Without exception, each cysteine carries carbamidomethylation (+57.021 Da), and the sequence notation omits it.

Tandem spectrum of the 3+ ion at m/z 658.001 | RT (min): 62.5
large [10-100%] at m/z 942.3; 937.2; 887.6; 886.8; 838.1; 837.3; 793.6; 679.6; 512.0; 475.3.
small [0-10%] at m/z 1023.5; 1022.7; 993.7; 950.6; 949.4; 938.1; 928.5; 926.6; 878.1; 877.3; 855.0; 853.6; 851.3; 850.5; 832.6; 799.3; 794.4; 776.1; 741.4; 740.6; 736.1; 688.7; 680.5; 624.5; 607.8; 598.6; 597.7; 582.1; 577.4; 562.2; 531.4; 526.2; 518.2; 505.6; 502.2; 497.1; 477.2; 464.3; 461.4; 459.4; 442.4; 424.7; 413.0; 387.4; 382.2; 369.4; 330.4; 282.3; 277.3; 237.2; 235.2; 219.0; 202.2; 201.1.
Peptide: VTVSDLYAMGFEPSATRK
Estimated probability: 0.99
Formula: C87H138N22O28S | Calculated mass: 1970.9772 Da | Share of listed intensity explained: 52% | Bonds covered: 7 of 17 | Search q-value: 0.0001 | Precursor neutral mass: 1970.981 Da | Order not shown by the fragments: Y7-S14, A15-K18
Marked peaks:
ion	m/z
y4+	475.3
y12++	679.6
y13++	736.1
y14++	793.6
y15++	837.3
y16++	886.8
y17++	937.2
b2+	201.1
b5+	502.2

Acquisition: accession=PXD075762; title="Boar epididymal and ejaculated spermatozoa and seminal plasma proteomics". In terms of species, the sample is from Sus scrofa domesticus. Experimental condition: strain: Pietrain; material: epididymal spermatozoa; health: mature fertile; fraction: gel band 14; extract: SDS extraction, SDS-PAGE in-gel tryptic digest. Digest: trypsin. Tandem mass spectra were obtained on LTQ Orbitrap Velos by means of CID fragmentation. Fragment masses are of low resolution, good to about 0.5 m/z.